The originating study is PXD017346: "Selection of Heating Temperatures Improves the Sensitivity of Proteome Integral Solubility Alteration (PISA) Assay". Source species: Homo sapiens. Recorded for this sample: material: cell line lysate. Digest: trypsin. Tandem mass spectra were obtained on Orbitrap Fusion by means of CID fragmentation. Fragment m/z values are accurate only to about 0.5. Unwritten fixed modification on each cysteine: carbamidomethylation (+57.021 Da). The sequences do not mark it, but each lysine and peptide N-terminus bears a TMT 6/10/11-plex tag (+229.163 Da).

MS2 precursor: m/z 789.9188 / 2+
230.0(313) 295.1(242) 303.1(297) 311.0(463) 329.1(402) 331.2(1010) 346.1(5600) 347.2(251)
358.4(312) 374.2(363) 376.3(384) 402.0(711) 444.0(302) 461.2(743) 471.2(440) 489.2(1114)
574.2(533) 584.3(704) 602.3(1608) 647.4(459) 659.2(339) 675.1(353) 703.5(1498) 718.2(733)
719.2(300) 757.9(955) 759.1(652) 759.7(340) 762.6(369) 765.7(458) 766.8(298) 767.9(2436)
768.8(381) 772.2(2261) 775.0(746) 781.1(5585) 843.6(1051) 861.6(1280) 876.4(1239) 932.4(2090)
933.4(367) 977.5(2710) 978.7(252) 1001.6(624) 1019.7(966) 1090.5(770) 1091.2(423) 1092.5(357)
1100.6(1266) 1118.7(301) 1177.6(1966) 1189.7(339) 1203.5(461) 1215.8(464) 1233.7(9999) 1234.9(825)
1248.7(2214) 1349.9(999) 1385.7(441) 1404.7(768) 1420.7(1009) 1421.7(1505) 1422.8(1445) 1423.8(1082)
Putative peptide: TASLTSAASVDGNR
Est. probability: 0.99
Molecular formula: C61[13C]4H112N19[15N]O25
Share of listed intensity explained: 70%
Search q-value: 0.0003
Peak identities:
230.0(313)[n/a] 295.1(242)[n/a] 303.1(297)[n/a] 311.0(463)[n/a] 329.1(402)[y3-NH3] 331.2(1010)[b1] 346.1(5600)[y3] 347.2(251)[n/a]
358.4(312)[n/a] 374.2(363)[a2] 376.3(384)[n/a] 402.0(711)[n/a] 444.0(302)[n/a] 461.2(743)[y4] 471.2(440)[b3-H2O] 489.2(1114)[b3 or y10++]
574.2(533)[n/a] 584.3(704)[b4-H2O] 602.3(1608)[b4] 647.4(459)[y6] 659.2(339)[n/a] 675.1(353)[n/a] 703.5(1498)[b5] 718.2(733)[y7]
719.2(300)[y7 iso1] 757.9(955)[n/a] 759.1(652)[n/a] 759.7(340)[n/a] 762.6(369)[a6] 765.7(458)[n/a] 766.8(298)[n/a] 767.9(2436)[n/a]
768.8(381)[n/a] 772.2(2261)[n/a] 775.0(746)[n/a] 781.1(5585)[precursor-H2O++] 843.6(1051)[b7-H2O] 861.6(1280)[b7] 876.4(1239)[y9] 932.4(2090)[b8]
933.4(367)[b8 iso1] 977.5(2710)[y10] 978.7(252)[y10 iso1] 1001.6(624)[b9-H2O] 1019.7(966)[b9] 1090.5(770)[y11] 1091.2(423)[n/a] 1092.5(357)[n/a]
1100.6(1266)[b10-H2O] 1118.7(301)[b10] 1177.6(1966)[y12] 1189.7(339)[n/a] 1203.5(461)[n/a] 1215.8(464)[b11-H2O] 1233.7(9999)[b11] 1234.9(825)[b11 iso1]
1248.7(2214)[y13] 1349.9(999)[n/a] 1385.7(441)[n/a] 1404.7(768)[b13] 1420.7(1009)[n/a] 1421.7(1505)[n/a] 1422.8(1445)[n/a] 1423.8(1082)[n/a]